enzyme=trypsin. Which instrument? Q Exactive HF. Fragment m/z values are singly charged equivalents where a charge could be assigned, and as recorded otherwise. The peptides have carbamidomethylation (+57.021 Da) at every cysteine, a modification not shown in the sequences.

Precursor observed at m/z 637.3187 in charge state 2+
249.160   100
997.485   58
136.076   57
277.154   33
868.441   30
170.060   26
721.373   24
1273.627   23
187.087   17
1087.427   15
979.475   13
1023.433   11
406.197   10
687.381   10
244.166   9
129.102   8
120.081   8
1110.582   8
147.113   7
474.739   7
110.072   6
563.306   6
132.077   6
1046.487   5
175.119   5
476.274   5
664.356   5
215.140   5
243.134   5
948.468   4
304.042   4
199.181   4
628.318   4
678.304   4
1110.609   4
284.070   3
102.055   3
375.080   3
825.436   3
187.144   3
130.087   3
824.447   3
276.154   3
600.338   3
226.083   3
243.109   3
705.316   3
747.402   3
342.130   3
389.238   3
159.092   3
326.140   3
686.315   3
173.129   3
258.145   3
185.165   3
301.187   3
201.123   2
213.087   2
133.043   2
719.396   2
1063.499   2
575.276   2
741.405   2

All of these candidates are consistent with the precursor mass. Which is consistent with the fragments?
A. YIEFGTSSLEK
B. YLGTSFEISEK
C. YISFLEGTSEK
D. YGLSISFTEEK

A
The counts of b and y ions that match are 12 for A, 6 for B, 5 for C and 3 for D.

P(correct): 0.99
Peak identities: 102.055 immonium E | 120.081 immonium F | 129.102 y1-H2O | 130.087 y1-NH3 | 136.076 immonium Y | 147.113 y1 | 173.129 internal SL-CO | 201.123 internal SL | 215.140 internal IE-CO | 243.134 internal IE | 249.160 a2 | 258.145 y2-H2O | 276.154 y2 | 277.154 b2 | 389.238 y3 | 406.197 b3 | 476.274 y4 | 563.306 y5 | 628.318 precursor-H2O²⁺ | 664.356 y6 | 721.373 y7 | 868.441 y8 | 979.475 y9-H2O | 997.485 y9 | 1110.582 y10 | 1273.627 precursor